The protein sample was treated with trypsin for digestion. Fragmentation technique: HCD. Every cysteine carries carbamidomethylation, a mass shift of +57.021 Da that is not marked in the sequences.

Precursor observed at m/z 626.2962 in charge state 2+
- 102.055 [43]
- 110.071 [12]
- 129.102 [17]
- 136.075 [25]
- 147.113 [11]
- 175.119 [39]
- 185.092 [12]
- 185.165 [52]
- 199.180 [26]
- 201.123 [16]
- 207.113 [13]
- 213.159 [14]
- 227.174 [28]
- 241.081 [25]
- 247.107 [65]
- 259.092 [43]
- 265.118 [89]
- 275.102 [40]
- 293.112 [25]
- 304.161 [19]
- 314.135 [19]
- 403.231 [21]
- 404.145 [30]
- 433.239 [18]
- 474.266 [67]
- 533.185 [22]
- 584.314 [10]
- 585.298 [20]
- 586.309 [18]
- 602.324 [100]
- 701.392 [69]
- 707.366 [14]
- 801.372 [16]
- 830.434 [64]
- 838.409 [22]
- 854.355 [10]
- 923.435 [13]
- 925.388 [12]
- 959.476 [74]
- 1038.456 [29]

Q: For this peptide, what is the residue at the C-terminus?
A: Arginine, i.e. R.

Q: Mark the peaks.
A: y1 at 175.119 | y2 at 304.161 | y3 at 403.231 | y4 at 474.266 | y5 at 602.324 | y6 at 701.392 | y7 at 830.434 | y8 at 959.476 | b2 at 293.112 | y5-H2O at 584.314 | y5-NH3 at 585.298 | b2-H2O at 275.102 | b3-H2O at 404.145 | b4-H2O at 533.185 | a1 at 102.055 | a2 at 265.118 | internal EE-H2O at 241.081 | internal EE at 259.092 | imm Y at 136.075

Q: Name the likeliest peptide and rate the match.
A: {"EYEEVQAVER": "very high, 99%"}

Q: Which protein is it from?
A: Isoform 8 of SH3 and multiple ankyrin repeat domains protein 3 (Shank3, Q4ACU6-9, Mus musculus), residues 23 to 32 (other genes whose proteins hold it: 2).

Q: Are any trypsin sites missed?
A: No missed sites.